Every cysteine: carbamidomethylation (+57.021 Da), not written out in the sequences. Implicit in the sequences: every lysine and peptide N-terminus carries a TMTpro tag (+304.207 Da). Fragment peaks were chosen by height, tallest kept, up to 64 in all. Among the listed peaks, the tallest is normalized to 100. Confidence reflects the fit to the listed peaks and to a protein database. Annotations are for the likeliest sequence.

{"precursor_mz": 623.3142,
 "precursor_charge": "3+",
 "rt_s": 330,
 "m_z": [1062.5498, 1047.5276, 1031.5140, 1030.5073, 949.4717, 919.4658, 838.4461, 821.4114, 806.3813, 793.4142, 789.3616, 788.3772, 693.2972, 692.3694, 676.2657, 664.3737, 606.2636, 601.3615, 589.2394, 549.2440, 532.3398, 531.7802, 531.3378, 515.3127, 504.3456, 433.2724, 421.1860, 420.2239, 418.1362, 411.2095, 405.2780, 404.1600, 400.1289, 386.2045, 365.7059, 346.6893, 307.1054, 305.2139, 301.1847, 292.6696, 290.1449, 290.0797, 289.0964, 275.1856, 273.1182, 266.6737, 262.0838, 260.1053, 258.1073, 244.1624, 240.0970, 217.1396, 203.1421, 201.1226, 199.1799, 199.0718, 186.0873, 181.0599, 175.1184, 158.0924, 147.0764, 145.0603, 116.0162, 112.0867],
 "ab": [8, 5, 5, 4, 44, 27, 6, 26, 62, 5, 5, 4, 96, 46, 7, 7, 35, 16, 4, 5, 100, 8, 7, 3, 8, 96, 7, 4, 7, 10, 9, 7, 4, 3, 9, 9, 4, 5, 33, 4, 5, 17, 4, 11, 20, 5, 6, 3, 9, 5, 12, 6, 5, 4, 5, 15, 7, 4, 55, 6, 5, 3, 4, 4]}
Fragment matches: 175.12 [y1 +R], 290.14 [y2 +N[Deamidated]], 421.19 [y3 +M], 549.24 [y4 +Q], 606.26 [y5 +G], 693.30 [y6 +S], 806.38 [y7 +I], 919.47 [y8 +L], 1047.53 [y9 +Q], 433.27 [b1 +Q], 532.34 [b2 +V], 692.37 [b3 +C], 821.41 [b4 +E], 949.47 [b5 +Q], 1062.55 [b6 +L], 158.09 [y1-17], 273.12 [y2-17], 404.16 [y3-17], 589.24 [y5-17], 676.27 [y6-17], 788.38 [y7-18], 789.36 [y7-17], 515.31 [b2-17], 405.28 [a1], 504.35 [a2], 664.37 [a3], 793.41 [a4], 145.06 [int. SG], 186.09 [int. GQ], 201.12 [int. IS], 240.10 [int. EQ-18], 258.11 [int. EQ], 260.11 [int. VC], 262.08 [int. CE-28], 290.08 [int. CE], 386.20 [int. ISGQ], 400.13 [int. CEQ-18], 418.14 [int. CEQ], 112.09 [imm(R-17)], 305.21 [whole tag]
Best hit: QVCEQLISGQMN[Deamidated]R (0.99)
Mods: deamidation on N12
Explained intensity: 81%
Bond coverage: 12 of 12
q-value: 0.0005
Protein match: Collagen alpha-1(XII) chain (COL12A1, Q99715)
Stretches of unproven order: none

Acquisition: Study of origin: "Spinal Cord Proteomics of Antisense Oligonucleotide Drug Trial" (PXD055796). Derived from Homo sapiens. Conditions of this sample: run type: fraction series; material: spinal cord tissue; extract: high-pH reversed-phase peptide fraction; fraction: 62. Digest: trypsin. Spectra were recorded on Orbitrap Astral using HCD fragmentation.